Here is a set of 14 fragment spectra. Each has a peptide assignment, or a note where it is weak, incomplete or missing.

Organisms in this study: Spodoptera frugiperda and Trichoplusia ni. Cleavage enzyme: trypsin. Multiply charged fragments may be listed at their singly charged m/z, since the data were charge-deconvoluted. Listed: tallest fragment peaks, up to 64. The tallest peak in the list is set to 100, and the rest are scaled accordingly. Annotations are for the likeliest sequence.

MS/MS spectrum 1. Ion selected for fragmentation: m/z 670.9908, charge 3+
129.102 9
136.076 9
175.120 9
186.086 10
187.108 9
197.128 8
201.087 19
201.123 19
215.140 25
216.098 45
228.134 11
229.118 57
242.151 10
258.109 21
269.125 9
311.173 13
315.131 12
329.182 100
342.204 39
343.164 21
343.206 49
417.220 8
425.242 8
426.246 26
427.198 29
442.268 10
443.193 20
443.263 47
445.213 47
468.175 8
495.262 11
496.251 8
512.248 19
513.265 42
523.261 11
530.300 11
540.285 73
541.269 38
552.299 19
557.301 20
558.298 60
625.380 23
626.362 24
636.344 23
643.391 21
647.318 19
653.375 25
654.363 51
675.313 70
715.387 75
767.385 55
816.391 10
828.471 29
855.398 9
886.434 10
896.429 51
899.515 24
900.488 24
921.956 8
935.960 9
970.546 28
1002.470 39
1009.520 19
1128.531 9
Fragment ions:
175.120,y(1) +R
552.299,y(4) +FVM
767.385,y(6) +SQ
896.429,y(7) +E
1009.520,y(8) +L
512.248,b(4)
675.313,b(5) +Y
269.125,b(2)-NH3
855.398,b(7)-H2O
647.318,a(5)
136.076,imm(Y)
Peptide call: REPEYPTELESQFVMR, 0.90

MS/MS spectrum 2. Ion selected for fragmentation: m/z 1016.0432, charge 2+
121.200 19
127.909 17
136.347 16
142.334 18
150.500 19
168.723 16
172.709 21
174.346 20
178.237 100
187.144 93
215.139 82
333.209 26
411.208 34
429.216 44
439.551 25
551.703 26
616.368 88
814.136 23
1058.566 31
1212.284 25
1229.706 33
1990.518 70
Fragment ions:
333.209,y(3) +SVK
616.368,y(6) +PSV
1058.566,y(10)
215.139,b(2) +TI
429.216,b(4)-H2O
187.144,a(2)
Peptide call: TIMTINEAVQSLNPSVSVK, 0.60

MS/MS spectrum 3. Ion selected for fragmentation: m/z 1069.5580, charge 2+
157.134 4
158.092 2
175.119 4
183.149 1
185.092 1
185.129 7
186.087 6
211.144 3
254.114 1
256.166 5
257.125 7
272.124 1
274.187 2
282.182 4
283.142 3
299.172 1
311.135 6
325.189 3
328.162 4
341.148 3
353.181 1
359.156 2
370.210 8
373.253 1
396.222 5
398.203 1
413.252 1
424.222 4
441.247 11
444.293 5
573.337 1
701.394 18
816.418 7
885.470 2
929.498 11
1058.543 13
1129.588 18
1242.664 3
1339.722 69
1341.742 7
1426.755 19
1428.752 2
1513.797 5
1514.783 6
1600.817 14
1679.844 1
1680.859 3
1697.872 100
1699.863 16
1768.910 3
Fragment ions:
175.119,y(1) +R
274.187,y(2) +V
373.253,y(3) +V
444.293,y(4) +A
573.337,y(5) +E
701.394,y(6) +Q
816.418,y(7) +D
929.498,y(8) +I
1058.543,y(9) +E
1129.588,y(10) +A
1242.664,y(11) +L
1339.722,y(12) +P
1426.755,y(13) +S
1513.797,y(14) +S
1600.817,y(15) +S
1697.872,y(16) +P
1768.910,y(17) +A
185.129,b(2) +AL
256.166,b(3) +A
370.210,b(4) +N
441.247,b(5) +A
158.092,y(1)-NH3
1679.844,y(16)-H2O
1680.859,y(16)-NH3
353.181,b(4)-NH3
424.222,b(5)-NH3
157.134,a(2)
413.252,a(5)
183.149,int. PL-CO
185.092,int. PS
186.087,int. AN
211.144,int. PL
254.114,int. PSS-H2O
257.125,int. ANA
272.124,int. PSS
282.182,int. PLA
283.142,int. NAP
299.172,int. LAN
359.156,int. PSSS
Peptide call: ALANAPSSSPLAEIDQEAVVR, 0.99

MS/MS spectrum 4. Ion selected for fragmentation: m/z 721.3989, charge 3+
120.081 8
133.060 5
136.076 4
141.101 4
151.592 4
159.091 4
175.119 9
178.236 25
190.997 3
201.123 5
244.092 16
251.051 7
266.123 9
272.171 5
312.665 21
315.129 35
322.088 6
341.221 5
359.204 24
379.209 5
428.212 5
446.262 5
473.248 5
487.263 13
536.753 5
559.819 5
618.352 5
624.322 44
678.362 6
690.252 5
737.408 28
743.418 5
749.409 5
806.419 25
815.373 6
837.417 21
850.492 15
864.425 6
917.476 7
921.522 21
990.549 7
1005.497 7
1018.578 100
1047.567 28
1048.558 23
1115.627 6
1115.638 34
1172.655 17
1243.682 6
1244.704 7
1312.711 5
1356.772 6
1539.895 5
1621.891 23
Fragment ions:
175.119,y(1) +R
359.204,y(3) +PS
487.263,y(4) +Q
624.322,y(5) +H
312.665,y(5)++
737.408,y(6) +L
850.492,y(7) +L
921.522,y(8) +A
1018.578,y(9) +P
1115.627,y(10) +P
1172.655,y(11) +G
1243.682,y(12) +A
1356.772,y(13) +L
1621.891,y(15) +HQ
244.092,b(2) +DQ
315.129,b(3) +A
428.212,b(4) +L
678.362,b(6) +LH
806.419,b(7) +Q
990.549,b(9) +LA
1047.567,b(10) +G
1312.711,b(13) +PPA
266.123,int. HQ
379.209,int. LHQ
Peptide call: DQALLHQLAGPPALLHQPSR, 0.99
Protein's organism: Trichoplusia ni

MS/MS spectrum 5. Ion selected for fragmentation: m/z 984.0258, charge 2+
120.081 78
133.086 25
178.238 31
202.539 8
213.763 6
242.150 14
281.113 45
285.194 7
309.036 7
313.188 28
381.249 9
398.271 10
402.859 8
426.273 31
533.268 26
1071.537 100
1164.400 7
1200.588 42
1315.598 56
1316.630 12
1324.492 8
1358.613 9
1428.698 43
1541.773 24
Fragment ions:
533.268,y(5)
1071.537,y(11)
1200.588,y(12) +E
1428.698,y(14) +LD
1541.773,y(15) +L
242.150,b(3) +LAG
313.188,b(4) +A
426.273,b(5) +L
285.194,a(4)
Peptide call: LAGALLLDEPAAALDASAER, 0.90
Protein's organism: Trichoplusia ni

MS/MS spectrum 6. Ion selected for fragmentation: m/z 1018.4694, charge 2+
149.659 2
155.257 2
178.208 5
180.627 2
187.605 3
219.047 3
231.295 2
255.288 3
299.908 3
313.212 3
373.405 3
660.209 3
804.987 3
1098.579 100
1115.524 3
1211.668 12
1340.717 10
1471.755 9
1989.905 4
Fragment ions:
1098.579,y(10)
1211.668,y(11) +I
1340.717,y(12) +E
1471.755,y(13) +M
Peptide call: SETC(cam)SMEIPELELEVGGR, 0.60

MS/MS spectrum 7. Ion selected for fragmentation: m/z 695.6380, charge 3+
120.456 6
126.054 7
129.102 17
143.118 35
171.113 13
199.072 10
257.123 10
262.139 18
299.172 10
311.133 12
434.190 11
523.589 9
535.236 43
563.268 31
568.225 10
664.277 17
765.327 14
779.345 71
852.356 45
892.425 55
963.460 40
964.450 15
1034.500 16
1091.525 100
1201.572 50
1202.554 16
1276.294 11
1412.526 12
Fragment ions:
262.139,y(2) +DK
434.190,y(4) +GD
535.236,y(5) +T
664.277,y(6) +E
765.327,y(7) +T
852.356,y(8) +S
129.102,y(1)-H2O
199.072,b(2)-H2O
Peptide call: ESEISKTEEAESTETGDDK, 0.90
Protein's organism: Trichoplusia ni

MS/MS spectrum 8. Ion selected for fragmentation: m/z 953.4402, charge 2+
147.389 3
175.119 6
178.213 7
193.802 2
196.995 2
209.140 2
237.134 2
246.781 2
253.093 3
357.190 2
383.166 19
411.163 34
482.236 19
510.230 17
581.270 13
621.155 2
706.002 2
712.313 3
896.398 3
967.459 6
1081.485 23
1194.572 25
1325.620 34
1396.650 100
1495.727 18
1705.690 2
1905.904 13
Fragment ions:
175.119,y(1) +R
896.398,y(6)
967.459,y(7) +A
1081.485,y(8) +N
1194.572,y(9) +L
1325.620,y(10) +M
1396.650,y(11) +A
1495.727,y(12) +V
411.163,b(4)
510.230,b(5) +V
581.270,b(6) +A
712.313,b(7) +M
383.166,a(4)
482.236,a(5)
209.140,int. HV-CO
237.134,int. HV
253.093,int. DH
Peptide call: ASDHVAMLNAFQMWER, 0.99

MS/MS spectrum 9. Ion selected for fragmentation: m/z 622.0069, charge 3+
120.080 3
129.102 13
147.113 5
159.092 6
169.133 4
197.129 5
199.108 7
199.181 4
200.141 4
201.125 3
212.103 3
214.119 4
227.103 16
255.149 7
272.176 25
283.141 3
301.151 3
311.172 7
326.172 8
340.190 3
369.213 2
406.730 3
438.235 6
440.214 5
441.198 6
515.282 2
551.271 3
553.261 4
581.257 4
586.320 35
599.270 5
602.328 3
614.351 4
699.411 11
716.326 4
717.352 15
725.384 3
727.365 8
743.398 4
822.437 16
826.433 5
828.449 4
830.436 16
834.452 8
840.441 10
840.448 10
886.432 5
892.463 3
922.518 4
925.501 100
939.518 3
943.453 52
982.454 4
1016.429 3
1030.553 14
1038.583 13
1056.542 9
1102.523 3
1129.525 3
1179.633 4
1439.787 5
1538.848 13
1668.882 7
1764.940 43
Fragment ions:
147.113,y(1) +K
586.320,y(5)
699.411,y(6) +I
828.449,y(7) +E
925.501,y(8) +P
1038.583,y(9) +L
1439.787,y(13)
1538.848,y(14) +V
834.452,y(15)++ +E
1764.940,y(16) +P
197.129,b(2) +VP
326.172,b(3) +E
826.433,b(8)
939.518,b(9) +L
129.102,y(1)-H2O
169.133,a(2)
199.108,int. PE-CO
200.141,int. AK
212.103,int. PN
214.119,int. NV
227.103,int. PE
311.172,int. PNV
340.190,int. LPE
440.214,int. PNVE
441.198,int. PEVD
599.270,int. PEVDSA
Peptide call: VPEVDSAKLPEIPNVEK, 0.99
Protein's organism: Trichoplusia ni

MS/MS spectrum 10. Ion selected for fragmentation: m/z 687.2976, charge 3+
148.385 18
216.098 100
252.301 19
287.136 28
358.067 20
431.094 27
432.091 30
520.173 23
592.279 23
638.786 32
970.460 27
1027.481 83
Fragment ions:
970.460,y(10)
1027.481,y(11) +G
216.098,b(2) +SQ
287.136,b(3) +A
Peptide call: SQAENDESATGGGSETHSAPK, 0.60

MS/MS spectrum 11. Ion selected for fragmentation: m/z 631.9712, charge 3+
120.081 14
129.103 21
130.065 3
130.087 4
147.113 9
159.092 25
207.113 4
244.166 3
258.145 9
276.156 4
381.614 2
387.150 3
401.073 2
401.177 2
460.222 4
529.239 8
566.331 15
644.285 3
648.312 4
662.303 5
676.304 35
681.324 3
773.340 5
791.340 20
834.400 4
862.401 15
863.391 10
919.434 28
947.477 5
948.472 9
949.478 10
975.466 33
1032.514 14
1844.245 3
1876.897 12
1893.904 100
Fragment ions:
147.113,y(1) +K
276.156,y(2) +E
662.303,y(5) +EQE
791.340,y(6) +E
919.434,y(7) +K
460.222,y(7)++
1032.514,y(8) +L
401.177,b(3) +ERD
529.239,b(4) +Q
676.304,b(5) +F
975.466,b(7) +WL
681.324,b(10)++ +KEE
129.103,y(1)-H2O
130.087,y(1)-NH3
258.145,y(2)-H2O
644.285,y(5)-H2O
773.340,y(6)-H2O
648.312,a(5)
947.477,a(7)
1893.904,parent
387.150,int. EEQ
120.081,imm(F)
159.092,imm(W)
Peptide call: ERDQFWLKEEQEEK, 0.99

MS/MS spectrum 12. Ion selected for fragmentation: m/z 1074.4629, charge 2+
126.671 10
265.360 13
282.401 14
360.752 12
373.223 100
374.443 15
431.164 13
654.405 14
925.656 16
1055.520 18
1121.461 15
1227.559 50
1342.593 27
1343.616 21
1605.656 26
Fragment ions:
373.223,y(3) +PTR
654.405,y(6) +PAL
1055.520,y(10)
1227.559,y(12) +GD
1342.593,y(13) +D
431.164,int. DPAM(ox)
Peptide call: IDPAM(ox)DFDGDDDNGPALPTR, 0.90

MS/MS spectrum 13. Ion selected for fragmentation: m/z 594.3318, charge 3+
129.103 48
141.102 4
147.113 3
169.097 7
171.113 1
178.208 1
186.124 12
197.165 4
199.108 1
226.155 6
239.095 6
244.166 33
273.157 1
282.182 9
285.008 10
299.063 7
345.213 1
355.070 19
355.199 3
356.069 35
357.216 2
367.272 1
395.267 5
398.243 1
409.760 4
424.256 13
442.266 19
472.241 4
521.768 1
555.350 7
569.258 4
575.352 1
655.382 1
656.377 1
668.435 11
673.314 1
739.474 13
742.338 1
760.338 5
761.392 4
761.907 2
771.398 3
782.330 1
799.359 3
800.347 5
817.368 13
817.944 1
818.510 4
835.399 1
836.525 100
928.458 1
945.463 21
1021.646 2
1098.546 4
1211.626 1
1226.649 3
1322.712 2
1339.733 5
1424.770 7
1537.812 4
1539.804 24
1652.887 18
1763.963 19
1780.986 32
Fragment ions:
147.113,y(1) +K
244.166,y(2) +P
345.213,y(3) +T
442.266,y(4) +P
555.350,y(5) +L
668.435,y(6) +L
739.474,y(7) +A
836.525,y(8) +P
1021.646,y(10) +GK
655.382,y(13)++ +NSS
1424.770,y(14) +D
1539.804,y(15) +D
1652.887,y(16) +I
357.216,b(3) +KID
472.241,b(4) +D
673.314,b(6) +NS
760.338,b(7) +S
817.368,b(8) +G
945.463,b(9) +K
521.768,b(10)++ +P
1226.649,b(12) +AL
1339.733,b(13) +L
1537.812,b(15) +PT
817.944,b(16)++ +P
129.103,y(1)-H2O
226.155,y(2)-H2O
424.256,y(4)-H2O
818.510,y(8)-H2O
409.760,y(8)-H2O++
761.392,y(15)-H2O++
569.258,b(5)-NH3
742.338,b(7)-H2O
799.359,b(8)-H2O
800.347,b(8)-NH3
1322.712,b(13)-NH3
1780.986,parent
141.102,int. PA-CO
169.097,int. PA
171.113,int. PT-CO
186.124,int. GK
199.108,int. PT
273.157,int. SGK
282.182,int. PAL
395.267,int. PALL
Peptide call: KIDDNSSGKPALLPTPK, 0.99
Protein's organism: Trichoplusia ni

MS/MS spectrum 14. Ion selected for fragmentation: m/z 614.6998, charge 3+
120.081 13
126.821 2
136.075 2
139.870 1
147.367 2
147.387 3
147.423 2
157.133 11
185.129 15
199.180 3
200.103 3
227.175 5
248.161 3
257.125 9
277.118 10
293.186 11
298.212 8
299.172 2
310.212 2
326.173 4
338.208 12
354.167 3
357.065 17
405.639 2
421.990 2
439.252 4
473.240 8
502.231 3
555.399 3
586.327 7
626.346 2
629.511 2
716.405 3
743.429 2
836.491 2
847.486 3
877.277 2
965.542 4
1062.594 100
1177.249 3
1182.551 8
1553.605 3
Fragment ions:
248.161,y(2) +TK
965.542,y(8)
1062.594,y(9) +P
716.405,y(13)++
185.129,b(2) +AL
298.212,b(3) +L
157.133,a(2)
199.180,int. LL-CO
200.103,int. AQ
227.175,int. LL
257.125,int. AQG
299.172,int. QGL
Peptide call: ALLLAQGLPPLHQLETK, 0.90
Protein's organism: Trichoplusia ni